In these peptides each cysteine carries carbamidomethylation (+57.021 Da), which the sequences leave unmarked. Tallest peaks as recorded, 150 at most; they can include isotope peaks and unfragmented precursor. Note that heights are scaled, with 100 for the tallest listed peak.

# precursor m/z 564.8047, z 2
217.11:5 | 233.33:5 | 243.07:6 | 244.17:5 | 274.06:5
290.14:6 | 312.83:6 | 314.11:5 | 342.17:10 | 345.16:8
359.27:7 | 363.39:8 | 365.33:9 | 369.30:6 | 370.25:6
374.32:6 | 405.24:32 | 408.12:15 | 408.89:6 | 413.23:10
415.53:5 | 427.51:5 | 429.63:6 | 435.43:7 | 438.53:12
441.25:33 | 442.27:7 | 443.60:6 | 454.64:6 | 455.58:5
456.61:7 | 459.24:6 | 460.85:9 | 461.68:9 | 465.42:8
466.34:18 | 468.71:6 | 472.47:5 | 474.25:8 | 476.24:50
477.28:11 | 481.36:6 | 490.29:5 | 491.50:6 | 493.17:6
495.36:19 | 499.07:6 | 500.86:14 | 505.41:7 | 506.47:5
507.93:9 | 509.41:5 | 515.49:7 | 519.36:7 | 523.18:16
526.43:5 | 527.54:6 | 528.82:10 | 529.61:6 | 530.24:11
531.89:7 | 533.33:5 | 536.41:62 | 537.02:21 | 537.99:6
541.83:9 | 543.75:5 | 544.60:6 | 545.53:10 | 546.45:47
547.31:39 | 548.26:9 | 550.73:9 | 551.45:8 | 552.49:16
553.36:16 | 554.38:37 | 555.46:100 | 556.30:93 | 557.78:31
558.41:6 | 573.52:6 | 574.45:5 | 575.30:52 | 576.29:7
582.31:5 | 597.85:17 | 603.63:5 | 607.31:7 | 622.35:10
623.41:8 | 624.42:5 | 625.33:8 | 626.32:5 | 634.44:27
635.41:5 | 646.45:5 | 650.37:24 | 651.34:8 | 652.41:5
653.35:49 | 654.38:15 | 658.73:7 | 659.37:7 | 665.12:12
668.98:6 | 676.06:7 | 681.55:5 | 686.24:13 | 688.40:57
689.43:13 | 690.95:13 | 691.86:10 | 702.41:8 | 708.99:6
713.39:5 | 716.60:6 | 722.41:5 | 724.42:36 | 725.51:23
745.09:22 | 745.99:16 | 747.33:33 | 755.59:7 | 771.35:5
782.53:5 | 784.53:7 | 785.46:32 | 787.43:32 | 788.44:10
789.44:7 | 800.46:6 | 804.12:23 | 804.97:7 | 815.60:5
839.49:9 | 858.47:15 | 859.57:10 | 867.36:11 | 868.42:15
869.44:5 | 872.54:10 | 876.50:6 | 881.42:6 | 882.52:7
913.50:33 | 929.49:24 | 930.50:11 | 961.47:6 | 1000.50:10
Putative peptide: AGAAAVLVADDR [0.99]
PTMs: none
Elemental formula: C47H81N15O17
Calculated monoisotopic mass: 1127.5935 Da
Precursor error: +1.2 ppm
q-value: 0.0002
Measured neutral mass: 1127.595 Da
Residues whose order the peaks leave open: A1-G2, D11-R12
Peak annotations: {"290.14": "y(2)", "342.17": "b(5)", "405.24": "y(3)", "413.23": "a(6)", "441.25": "b(6)", "442.27": "b(6) M+1", "459.24": "y(4)-NH3", "476.24": "y(4)", "477.28": "y(4) M+1", "500.86": "y(10)^2+", "554.38": "b(7)", "555.46": "precursor-H2O^2+", "575.30": "y(5)", "576.29": "y(5) M+1", "653.35": "b(8)", "654.38": "b(8) M+1", "688.40": "y(6)", "689.43": "y(6) M+1", "724.42": "b(9)", "787.43": "y(7)", "788.44": "y(7) M+1", "839.49": "b(10)", "858.47": "y(8)", "929.49": "y(9)", "930.50": "y(9) M+1", "1000.50": "y(10)"}

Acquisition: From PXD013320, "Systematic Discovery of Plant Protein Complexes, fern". The biological material was derived from Ceratopteris richardii. Sample details: run type: fraction series; material: frond extract; extract: native extract, size exclusion chromatography. Proteolysis was carried out with trypsin. What were the spectra measured on? Orbitrap Fusion. Fragment tolerance: 0.5 m/z.